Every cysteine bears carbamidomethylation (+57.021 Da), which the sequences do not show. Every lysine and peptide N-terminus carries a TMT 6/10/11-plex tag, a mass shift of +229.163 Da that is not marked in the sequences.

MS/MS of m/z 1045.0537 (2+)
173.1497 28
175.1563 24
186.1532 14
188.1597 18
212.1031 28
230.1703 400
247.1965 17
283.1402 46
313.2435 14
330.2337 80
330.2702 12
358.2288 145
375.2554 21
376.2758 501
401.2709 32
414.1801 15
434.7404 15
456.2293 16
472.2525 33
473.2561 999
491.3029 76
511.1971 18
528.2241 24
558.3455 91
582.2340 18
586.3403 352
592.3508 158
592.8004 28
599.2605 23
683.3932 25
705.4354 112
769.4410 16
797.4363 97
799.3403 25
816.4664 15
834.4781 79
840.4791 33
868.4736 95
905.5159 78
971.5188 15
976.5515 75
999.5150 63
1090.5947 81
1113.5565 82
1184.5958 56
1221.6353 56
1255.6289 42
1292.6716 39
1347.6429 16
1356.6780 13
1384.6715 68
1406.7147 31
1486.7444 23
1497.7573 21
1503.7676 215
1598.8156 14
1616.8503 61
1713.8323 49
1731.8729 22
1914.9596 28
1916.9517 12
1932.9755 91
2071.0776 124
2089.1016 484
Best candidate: QDLPNAMNAAEITDK (secure, 99%)
PTMs: only the fixed ones | Theoretical neutral mass: 2088.0927 Da | Error: +0.1 ppm | Share of listed intensity explained: 90% | Bonds covered: 14 of 14 | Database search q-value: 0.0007 | Neutral mass: 2088.093 Da
Fragment assignments:
m/z 212.1031: int(PN)
m/z 230.1703: tag ion
m/z 283.1402: int(PNA)
m/z 330.2337: a1
m/z 358.2288: b1
m/z 376.2758: y1
m/z 414.1801: int(PNAM)
m/z 456.2293: b2-17
m/z 473.2561: b2
m/z 491.3029: y2
m/z 528.2241: int(PNAMN)
m/z 558.3455: a3
m/z 586.3403: b3
m/z 592.3508: y3
m/z 599.2605: int(PNAMNA)
m/z 683.3932: b4
m/z 705.4354: y4
m/z 769.4410: a5
m/z 797.4363: b5
m/z 816.4664: y5-18
m/z 834.4781: y5
m/z 840.4791: a6
m/z 868.4736: b6
m/z 905.5159: y6
m/z 971.5188: a7
m/z 976.5515: y7
m/z 999.5150: b7
m/z 1090.5947: y8
m/z 1113.5565: b8
m/z 1184.5958: b9
m/z 1221.6353: y9
m/z 1255.6289: b10
m/z 1292.6716: y10
m/z 1356.6780: a11
m/z 1384.6715: b11
m/z 1406.7147: y11
m/z 1486.7444: y12-17
m/z 1497.7573: b12
m/z 1503.7676: y12
m/z 1598.8156: b13
m/z 1616.8503: y13
m/z 1713.8323: b14
m/z 1731.8729: y14
m/z 2089.1016: p

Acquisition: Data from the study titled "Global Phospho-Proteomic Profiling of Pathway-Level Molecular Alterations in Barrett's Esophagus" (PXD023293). Sampled organism(s): Homo sapiens. Conditions of this sample: material: esophageal biopsy; multiplexed: Barrett's esophagus, paired adjacent normal and non-Barrett's control biopsies. Protease for the digest: trypsin. Run on Q Exactive HF-X. Charge deconvolution was applied to those fragments whose charge was readable.